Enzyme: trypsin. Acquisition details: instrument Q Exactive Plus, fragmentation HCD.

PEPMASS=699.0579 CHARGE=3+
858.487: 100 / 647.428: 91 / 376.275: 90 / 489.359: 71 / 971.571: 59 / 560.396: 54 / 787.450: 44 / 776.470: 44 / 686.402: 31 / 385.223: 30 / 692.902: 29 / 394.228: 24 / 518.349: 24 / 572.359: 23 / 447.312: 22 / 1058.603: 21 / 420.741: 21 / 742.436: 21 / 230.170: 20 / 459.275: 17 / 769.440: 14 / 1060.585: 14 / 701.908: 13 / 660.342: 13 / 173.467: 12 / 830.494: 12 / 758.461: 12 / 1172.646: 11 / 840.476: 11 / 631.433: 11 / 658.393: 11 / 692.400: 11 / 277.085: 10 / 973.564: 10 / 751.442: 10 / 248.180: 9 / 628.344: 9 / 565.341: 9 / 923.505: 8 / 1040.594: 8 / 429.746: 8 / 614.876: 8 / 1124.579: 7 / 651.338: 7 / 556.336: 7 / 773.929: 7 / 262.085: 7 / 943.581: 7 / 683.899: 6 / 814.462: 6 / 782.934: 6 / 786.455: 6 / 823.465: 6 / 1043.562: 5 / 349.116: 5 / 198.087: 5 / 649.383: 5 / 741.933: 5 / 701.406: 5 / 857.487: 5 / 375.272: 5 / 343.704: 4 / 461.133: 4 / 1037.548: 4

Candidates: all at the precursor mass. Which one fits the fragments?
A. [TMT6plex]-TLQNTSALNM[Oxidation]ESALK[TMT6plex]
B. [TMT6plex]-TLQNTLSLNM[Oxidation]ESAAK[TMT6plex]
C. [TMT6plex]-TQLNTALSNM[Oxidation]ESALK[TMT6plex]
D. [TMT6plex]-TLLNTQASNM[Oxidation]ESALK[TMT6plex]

C fits best. Matches among the b and y ions: 12 for A, 6 for B, 16 for C and 11 for D.

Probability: 90%
Annotated peaks:
858.487: b6
647.428: y4
376.275: y1
489.359: y2
971.571: b7
560.396: y3
787.450: b5
776.470: y5
686.402: b4
572.359: b3
1058.603: b8
230.170: intact tag
459.275: b2
769.440: b5-H2O
1060.585: y8-CH4SO
830.494: a6
758.461: y5-H2O
1172.646: b9
840.476: b6-H2O
277.085: int(M[Oxidation]E)
923.505: y6
1040.594: b8-H2O
1124.579: y8
262.085: int(NM[Oxidation])
943.581: a7
349.116: int(SNM[Oxidation])
1037.548: y7